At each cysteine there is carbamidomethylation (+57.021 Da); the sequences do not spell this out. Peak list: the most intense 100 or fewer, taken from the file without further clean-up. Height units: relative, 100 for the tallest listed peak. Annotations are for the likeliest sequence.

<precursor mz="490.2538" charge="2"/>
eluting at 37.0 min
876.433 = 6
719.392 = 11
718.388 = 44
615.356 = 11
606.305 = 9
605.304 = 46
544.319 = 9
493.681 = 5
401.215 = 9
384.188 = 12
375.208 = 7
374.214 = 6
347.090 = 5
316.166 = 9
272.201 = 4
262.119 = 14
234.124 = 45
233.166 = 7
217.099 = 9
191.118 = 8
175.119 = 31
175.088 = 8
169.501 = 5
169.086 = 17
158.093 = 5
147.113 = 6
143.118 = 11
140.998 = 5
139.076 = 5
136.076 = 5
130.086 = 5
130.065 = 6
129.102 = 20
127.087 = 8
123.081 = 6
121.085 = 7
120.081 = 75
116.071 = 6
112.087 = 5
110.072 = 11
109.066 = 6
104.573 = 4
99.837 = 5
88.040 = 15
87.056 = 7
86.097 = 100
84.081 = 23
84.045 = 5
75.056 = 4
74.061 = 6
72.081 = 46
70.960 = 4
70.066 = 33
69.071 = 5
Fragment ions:
70.066: immonium P
84.045: immonium E-H2O
86.097: immonium L/I
87.056: a1
112.087: immonium R-NH3
120.081: immonium F
121.085: immonium F M+1
158.093: y1-NH3
175.119: y1
234.124: a2
262.119: b2
384.188: y3-NH3
401.215: y3
605.304: y5
606.305: y5 M+1
718.388: y6
719.392: y6 M+1
Candidates:
#1 NFLGFPER (fairly high)
Mods: none
Matched intensity: 58%
Protein's organism: Anaerostipes caccae
Neutral mass: 978.493 Da
Order taken from the database: N1-F2, G4-F5, P6-E7

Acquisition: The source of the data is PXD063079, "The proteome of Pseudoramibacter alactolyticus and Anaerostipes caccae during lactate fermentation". Organisms in this study: Anaerostipes caccae and Pseudoramibacter alactolyticus. Sample conditions: material: cells; time: mid-exponential phase. The digest was prepared with trypsin. Instrument used: Q Exactive. Fragmentation used: HCD.